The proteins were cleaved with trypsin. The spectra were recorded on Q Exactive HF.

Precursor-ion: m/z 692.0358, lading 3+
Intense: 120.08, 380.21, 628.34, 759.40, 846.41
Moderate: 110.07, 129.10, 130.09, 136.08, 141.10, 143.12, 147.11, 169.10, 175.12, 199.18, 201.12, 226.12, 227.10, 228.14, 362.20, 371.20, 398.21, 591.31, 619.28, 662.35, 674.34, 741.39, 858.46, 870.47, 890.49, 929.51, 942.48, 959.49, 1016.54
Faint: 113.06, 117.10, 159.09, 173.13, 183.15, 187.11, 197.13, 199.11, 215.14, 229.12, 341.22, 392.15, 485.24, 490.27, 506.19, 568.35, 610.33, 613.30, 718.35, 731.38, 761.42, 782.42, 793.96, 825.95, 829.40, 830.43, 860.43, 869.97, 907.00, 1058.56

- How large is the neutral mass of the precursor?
  Computed: 2073.086 Da. Method: (m/z − 1.00728) × 3.

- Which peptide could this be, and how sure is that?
  1. VQLNLM(diox)DLVSGIPATQSQK, probability 0.90

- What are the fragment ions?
  - y7, 759.40
- y7++, 380.21
- b7, 846.41
- y1-H2O, 129.10
- y10, 1016.54
- b8, 959.49
- b2, 228.14
- y5, 591.31
- y1, 147.11
- y6, 662.35
- int(DL-CO), 201.12
- int(PA), 169.10
- y7-H2O, 741.39
- y3, 362.20
- y9, 929.51
- int(PA-CO), 141.10
- y7-H2O++, 371.20
- int(PATQ), 398.21
- y1-NH3, 130.09
- int(NLM(diox)D), 506.19
- int(VS), 187.11
- b9, 1058.56
- b5, 568.35
- int(LM(diox)D), 392.15
- int(PATQSQ), 613.30
- b3, 341.22
- y4, 490.27
- b6, 731.38
- int(PATQS), 485.24
- int(DL), 229.12

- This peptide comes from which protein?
  Laminin subunit beta-3 (LAMB3, Q13751), residues 189 to 207.

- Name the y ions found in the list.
  y1, y3, y4, y5, y6, y7, y9 and y10.